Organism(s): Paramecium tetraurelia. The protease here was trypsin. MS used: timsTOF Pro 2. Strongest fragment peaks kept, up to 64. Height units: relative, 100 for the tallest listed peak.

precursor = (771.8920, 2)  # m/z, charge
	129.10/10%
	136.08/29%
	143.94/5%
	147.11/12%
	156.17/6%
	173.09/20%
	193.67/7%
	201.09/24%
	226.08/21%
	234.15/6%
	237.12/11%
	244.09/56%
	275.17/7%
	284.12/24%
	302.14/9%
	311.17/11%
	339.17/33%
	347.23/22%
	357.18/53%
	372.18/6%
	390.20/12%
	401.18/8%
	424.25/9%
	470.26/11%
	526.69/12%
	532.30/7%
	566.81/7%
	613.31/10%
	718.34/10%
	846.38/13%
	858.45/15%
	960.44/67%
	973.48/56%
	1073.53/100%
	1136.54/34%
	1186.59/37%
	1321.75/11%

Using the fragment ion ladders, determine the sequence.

Taking the precursor at m/z 771.8920 with its charge of 2+, we get a neutral mass of 1541.769 Da.

y-ion series, C-terminus onward, starting at 19.018 (water plus a proton):
y1 147.11: +128.09 = K
y2 275.17: +128.06 = Q
y3 390.20: +115.03 = D
y 718.34: +328.14 = a stretch that the mass alone does not identify
y 846.38: +128.04 = Q
y 960.44: +114.06 = N
y 1073.53: +113.09 = L/I
Interval from the last y ion to the full peptide (MH+): 469.25 = a stretch that the mass alone does not identify

Stepping through the b ions from the N-terminus, beginning from a proton (1.007):
b2 244.09: +243.08 = a gap that fits D + Q, or E + N, or G + W (order open)
b3 357.18: +113.09 = L/I
b4 470.26: +113.08 = L/I

Putting the steps together: {243.08}LLLNQ{328.14}DQK. This is not a full sequence. Leu and Ile weigh the same, so both are written L.

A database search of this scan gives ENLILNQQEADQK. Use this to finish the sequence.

EN weighs 243.086, for the gap of 243.08.
QEA weighs 328.138, for the gap of 328.14.
The peptide's calculated mass is 1541.769 Da.

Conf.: near certain
Assigned peaks: 129.10 [y1-H2O]; 147.11 [y1]; 173.09 [int. EA-CO]; 201.09 [int. EA]; 226.08 [b2-H2O]; 244.09 [b2]; 275.17 [y2]; 339.17 [b3-H2O]; 357.18 [b3]; 390.20 [y3]; 470.26 [b4]; 718.34 [y6]; 846.38 [y7]; 960.44 [y8]; 1073.53 [y9]; 1136.54 [b10-NH3]; 1186.59 [y10]